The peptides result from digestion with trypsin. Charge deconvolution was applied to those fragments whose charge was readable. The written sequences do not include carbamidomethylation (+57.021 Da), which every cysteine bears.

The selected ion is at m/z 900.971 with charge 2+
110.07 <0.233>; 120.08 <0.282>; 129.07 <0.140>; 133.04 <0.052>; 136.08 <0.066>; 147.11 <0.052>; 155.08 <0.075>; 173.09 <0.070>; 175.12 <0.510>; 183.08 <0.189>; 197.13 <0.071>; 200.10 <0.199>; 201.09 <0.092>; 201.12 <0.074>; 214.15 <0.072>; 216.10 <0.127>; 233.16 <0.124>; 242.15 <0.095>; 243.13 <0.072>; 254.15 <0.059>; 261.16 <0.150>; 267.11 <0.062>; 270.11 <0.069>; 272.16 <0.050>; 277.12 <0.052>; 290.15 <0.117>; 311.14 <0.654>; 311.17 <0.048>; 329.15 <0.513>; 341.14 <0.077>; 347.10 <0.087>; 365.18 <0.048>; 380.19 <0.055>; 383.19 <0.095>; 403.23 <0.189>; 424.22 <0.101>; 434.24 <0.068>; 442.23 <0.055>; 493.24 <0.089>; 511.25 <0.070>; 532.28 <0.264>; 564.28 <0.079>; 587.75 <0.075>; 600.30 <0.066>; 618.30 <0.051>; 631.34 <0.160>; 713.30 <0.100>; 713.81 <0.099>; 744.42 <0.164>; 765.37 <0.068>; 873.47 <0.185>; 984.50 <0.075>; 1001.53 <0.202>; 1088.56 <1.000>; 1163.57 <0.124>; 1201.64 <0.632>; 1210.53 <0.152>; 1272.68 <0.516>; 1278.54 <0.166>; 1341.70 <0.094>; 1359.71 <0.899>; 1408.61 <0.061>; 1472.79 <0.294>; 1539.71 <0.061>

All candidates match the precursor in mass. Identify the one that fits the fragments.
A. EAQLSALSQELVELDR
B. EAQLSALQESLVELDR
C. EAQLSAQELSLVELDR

The peptide is EAQLSALSQELVELDR (A).

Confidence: very strong
Fragment matches: 175.12 = y1; 290.15 = y2; 403.23 = y3; 532.28 = y4; 631.34 = y5; 744.42 = y6; 873.47 = y7; 1001.53 = y8; 1088.56 = y9; 1201.64 = y10; 1272.68 = y11; 1359.71 = y12; 1472.79 = y13; 201.09 = b2; 329.15 = b3; 442.23 = b4; 600.30 = b6; 984.50 = y8-NH3; 1341.70 = y12-H2O; 183.08 = b2-H2O; 311.14 = b3-H2O; 424.22 = b4-H2O; 511.25 = b5-H2O; 173.09 = a2; 200.10 = int AQ; 201.12 = int LS; 214.15 = int QL-CO; 216.10 = int SQ; 242.15 = int QL; 243.13 = int EL; 254.15 = int LSA-H2O; 272.16 = int LSA